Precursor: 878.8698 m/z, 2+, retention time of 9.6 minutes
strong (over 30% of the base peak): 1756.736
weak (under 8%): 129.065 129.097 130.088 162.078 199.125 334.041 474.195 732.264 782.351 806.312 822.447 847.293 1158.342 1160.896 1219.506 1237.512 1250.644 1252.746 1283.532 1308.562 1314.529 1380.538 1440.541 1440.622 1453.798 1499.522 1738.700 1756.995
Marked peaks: {"y_7+": 782.351, "y_11+": 1283.532, "b_6+": 732.264, "b_7+ +D": 847.293, "y_1-NH3+": 130.088, "y_14-NH3++": 806.312, "precursor+": 1756.736}
Sequences that fit:
#1 KDDDEEDKFDAMGNK	fairly confident, 90%
PTMs: none
Formula: C71H109N19O31S
Error: -0.4 ppm
Bond coverage: 4 of 14
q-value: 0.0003
Order not shown by the fragments: K1-D4, F9-K15

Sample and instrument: Conditions of this sample: organism: Schwanniomyces etchellsii; strain: CECT 11406; material: yeast cells. Enzymatic digestion was performed using trypsin. The spectra were recorded on TripleTOF 6600+.